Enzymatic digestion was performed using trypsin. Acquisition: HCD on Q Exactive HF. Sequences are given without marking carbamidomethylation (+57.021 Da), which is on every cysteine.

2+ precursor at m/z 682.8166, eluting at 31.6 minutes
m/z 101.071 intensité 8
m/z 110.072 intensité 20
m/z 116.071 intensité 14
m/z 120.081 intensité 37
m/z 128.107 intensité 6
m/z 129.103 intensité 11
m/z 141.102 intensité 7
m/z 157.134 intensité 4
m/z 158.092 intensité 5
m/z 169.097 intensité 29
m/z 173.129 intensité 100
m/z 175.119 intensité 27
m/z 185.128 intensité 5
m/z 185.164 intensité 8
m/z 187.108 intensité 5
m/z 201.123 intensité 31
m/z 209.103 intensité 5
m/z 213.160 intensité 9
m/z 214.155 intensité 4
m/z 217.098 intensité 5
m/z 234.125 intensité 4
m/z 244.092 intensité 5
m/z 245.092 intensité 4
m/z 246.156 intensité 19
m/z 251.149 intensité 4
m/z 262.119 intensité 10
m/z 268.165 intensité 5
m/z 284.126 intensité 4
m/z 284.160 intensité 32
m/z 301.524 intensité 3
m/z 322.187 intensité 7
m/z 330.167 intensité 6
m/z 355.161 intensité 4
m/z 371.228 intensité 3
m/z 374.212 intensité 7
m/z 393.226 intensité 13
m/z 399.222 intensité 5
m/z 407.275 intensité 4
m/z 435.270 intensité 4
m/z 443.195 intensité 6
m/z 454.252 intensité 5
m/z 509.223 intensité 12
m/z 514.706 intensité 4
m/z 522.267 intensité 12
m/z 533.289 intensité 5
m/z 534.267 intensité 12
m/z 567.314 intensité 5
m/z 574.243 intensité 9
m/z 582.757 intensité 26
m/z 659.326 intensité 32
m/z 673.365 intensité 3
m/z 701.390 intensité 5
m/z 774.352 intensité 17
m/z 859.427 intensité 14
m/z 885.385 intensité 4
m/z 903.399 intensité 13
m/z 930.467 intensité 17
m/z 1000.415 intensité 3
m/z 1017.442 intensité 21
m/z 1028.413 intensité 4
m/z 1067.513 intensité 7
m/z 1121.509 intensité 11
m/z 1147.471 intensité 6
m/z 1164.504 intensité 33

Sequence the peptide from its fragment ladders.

The precursor's neutral mass is 1363.619 Da, given m/z 682.8166 and charge 2+.

y-ion ladder, read starting at the C-terminus, from H2O plus a proton (19.018):
y1 175.119: +156.101 = R
y2 322.187: +147.068 = F
y3 393.226: +71.039 = A
y4 522.267: +129.041 = E
y5 659.326: +137.059 = H
y6 774.352: +115.026 = D
y7 903.399: +129.047 = E
y8 1017.442: +114.043 = N
y9 1164.504: +147.062 = F
The gap from the last y ion to the whole peptide (MH+) is 200.12, which corresponds to a gap that fits L/I + S, or T + V (order open)

Together the steps give [200.12]FNEDHEAFR, with each open stretch written as its mass.

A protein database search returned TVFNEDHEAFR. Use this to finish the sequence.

Gap 200.12 -> TV (200.116)
Whole peptide: calculated 1363.616 Da, measured 1363.619.

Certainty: 99%
Assigned peaks: {"y1+": 175.119, "y2+": 322.187, "y3+": 393.226, "y4+": 522.267, "y5+": 659.326, "y5++": 330.167, "y6+": 774.352, "y7+": 903.399, "y8+": 1017.442, "y8++": 509.223, "y9+": 1164.504, "y9++": 582.757, "b2+": 201.123, "y1-NH3+": 158.092, "y7-H2O+": 885.385, "y7-H2O++": 443.195, "y8-NH3+": 1000.415, "y9-NH3+": 1147.471, "a2+": 173.129, "internal-FN-CO": 234.125, "internal-NE": 244.092, "internal-FN": 262.119, "immonium H": 110.072, "immonium F": 120.081}
Further peaks fit a co-eluting peptide: ALLHAGEIADQAR, 2+, precursor 682.87. Ions: b2+ 185.128, y2+ 246.156, y3+ 374.212, b4+ 435.270, y6+ 673.365, y8+ 859.427, y9+ 930.467